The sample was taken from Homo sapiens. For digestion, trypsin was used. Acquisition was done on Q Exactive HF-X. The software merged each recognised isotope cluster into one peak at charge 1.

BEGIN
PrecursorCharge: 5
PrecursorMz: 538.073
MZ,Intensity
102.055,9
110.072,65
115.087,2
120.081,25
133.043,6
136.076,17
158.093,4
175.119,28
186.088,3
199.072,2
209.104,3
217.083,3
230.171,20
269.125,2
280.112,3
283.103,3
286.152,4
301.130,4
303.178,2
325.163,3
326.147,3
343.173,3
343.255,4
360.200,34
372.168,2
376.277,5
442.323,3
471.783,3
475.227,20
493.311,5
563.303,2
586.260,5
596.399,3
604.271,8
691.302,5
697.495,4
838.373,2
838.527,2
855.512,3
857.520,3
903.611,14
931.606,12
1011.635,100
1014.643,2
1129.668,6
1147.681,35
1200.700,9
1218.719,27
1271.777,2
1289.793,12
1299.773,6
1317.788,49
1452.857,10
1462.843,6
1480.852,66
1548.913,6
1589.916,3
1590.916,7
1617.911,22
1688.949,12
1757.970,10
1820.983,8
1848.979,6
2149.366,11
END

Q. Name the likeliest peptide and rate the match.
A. [TMT6plex]-LVVRPHTDAVYHAC[Carbamidomethyl]FSEDGQR
Probability: 0.99
Alternative assignments: none found

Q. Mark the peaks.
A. immonium E 102.055; immonium H 110.072; immonium F 120.081; immonium C(cam) 133.043; immonium Y 136.076; y1-NH3 158.093; y1 175.119; int. GQ 186.088; int. TD-H2O 199.072; int. HA 209.104; int. TD 217.083; tag ion 230.171; y2-NH3 286.152; int. YH 301.130; y2 303.178; y3-NH3 343.173; b1 343.255; y3 360.200; int. YHA 372.168; b2 442.323; y4 475.227; y5-H2O 586.260; y5 604.271; y6 691.302; b4 697.495; y7 838.373; a6 903.611; b6 931.606; b7-H2O 1014.643; b8-H2O 1129.668; b8 1147.681; b9-H2O 1200.700; b9 1218.719; a10 1289.793; b10-H2O 1299.773; b10 1317.788; a11 1452.857; b11-H2O 1462.843; b11 1480.852; a12 1589.916; b12 1617.911; b13 1688.949; a14 1820.983; b14 1848.979